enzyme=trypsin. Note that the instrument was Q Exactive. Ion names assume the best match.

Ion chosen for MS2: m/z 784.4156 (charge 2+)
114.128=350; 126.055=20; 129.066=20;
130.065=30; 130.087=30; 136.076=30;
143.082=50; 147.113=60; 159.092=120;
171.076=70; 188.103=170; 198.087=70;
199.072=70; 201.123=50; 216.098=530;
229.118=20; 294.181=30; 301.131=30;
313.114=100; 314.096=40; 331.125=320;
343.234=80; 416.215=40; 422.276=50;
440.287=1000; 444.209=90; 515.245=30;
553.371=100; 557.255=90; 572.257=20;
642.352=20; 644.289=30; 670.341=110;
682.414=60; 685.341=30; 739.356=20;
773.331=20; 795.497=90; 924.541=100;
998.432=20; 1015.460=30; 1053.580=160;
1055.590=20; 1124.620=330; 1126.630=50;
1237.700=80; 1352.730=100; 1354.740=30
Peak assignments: no ion series assigned
Potential peptides: unknown
Neutral mass: 1566.817 Da